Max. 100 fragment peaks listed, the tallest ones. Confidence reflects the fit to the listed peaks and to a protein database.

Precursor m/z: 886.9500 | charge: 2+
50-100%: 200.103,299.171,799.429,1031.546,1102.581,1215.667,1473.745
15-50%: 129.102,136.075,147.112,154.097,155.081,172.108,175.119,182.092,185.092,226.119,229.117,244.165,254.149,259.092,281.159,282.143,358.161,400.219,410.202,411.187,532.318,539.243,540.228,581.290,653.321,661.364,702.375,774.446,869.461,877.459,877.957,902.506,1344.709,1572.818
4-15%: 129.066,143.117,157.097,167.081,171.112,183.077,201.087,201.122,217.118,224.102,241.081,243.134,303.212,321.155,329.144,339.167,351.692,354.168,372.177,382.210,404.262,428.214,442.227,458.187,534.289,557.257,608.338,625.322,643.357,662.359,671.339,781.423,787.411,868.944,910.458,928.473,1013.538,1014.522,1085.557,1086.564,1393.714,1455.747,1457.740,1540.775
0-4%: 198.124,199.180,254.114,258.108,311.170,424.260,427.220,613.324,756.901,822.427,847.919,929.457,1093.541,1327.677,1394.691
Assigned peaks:
175.12: y1 +R
303.21: y2 +K
404.26: y3 +T
532.32: y4 +Q
661.36: y5 +E
774.45: y6 +L
902.51: y7 +Q
1031.55: y8 +E
1102.58: y9 +A
1215.67: y10 +L
608.34: y10²⁺
1344.71: y11 +E
1473.75: y12 +E
1572.82: y13 +V
822.43: y14²⁺ +A
200.10: b2 +QA
299.17: b3 +V
428.21: b4 +E
557.26: b5 +E
643.36: y5-H2O
1013.54: y8-H2O
1014.52: y8-NH3
1085.56: y9-NH3
1327.68: y11-NH3
1455.75: y12-H2O
182.09: b2-H2O
183.08: b2-NH3
281.16: b3-H2O
282.14: b3-NH3
410.20: b4-H2O
411.19: b4-NH3
539.24: b5-H2O
540.23: b5-NH3
1093.54: b10-H2O
172.11: a2
400.22: a4
877.46: prec-H2O²⁺
877.96: prec-NH3²⁺
143.12: AV-CO internal
171.11: AV internal
201.09: AE internal
201.12: VE-CO internal
229.12: VE internal
241.08: EE-H2O internal
243.13: EL internal
258.11: EQ internal
259.09: EE internal
329.14: AEQ internal
354.17: EEL-H2O internal
358.16: VEE internal
372.18: EEL internal
442.23: LAEQ internal
1086.56: y9-NH3 isotope
First choice: QAVEELAEQLEQTKR picked at isotope +1 90%
Modifications: none
Chemical formula: C74H126N22O28
Explained intensity: 67%
Organism: Homo sapiens
Observed mass: 1771.885 Da (M+1 peak)

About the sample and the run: Sampled organism(s): Homo sapiens. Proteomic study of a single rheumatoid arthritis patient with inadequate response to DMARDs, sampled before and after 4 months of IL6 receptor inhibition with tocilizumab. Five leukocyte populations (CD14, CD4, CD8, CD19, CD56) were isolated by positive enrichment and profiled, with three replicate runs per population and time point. Experimental condition: clinical group: rheumatoid arthritis; material: CD4+ T cells; method: LC-MS/MS Q Exactive. Which fragmentation method? HCD.